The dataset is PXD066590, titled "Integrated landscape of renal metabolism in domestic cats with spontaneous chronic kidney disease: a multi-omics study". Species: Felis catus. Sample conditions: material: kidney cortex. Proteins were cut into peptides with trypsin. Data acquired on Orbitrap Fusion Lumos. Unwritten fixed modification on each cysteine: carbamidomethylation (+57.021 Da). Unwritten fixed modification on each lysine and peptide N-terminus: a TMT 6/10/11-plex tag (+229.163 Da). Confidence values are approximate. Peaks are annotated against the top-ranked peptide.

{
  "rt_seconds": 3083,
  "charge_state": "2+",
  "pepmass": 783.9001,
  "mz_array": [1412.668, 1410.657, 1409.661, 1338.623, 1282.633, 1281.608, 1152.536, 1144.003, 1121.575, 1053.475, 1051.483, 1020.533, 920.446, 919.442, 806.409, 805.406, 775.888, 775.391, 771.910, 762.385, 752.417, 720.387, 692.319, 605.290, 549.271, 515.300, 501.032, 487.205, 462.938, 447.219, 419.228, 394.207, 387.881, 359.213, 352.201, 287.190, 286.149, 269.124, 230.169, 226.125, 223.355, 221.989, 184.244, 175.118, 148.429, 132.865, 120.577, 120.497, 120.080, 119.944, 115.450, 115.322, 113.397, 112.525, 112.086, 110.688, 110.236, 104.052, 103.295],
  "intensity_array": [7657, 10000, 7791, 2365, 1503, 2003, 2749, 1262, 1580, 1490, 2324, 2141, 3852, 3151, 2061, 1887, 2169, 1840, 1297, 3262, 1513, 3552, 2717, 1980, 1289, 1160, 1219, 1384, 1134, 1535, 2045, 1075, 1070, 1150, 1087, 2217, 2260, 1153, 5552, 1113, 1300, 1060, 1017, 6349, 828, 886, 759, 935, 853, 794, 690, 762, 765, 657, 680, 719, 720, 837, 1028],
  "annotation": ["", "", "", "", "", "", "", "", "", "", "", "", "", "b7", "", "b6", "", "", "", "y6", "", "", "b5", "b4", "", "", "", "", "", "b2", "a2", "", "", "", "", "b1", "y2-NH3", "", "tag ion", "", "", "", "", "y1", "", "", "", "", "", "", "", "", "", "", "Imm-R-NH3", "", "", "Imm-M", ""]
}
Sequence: GCTGSLNMTLQR
Estimated confidence: very high, 99%
Modified residues: only the fixed ones
Monoisotopic mass: 1565.7857 Da
Matched intensity: 29%
Organism: Felis catus
Measured neutral mass: 1565.786 Da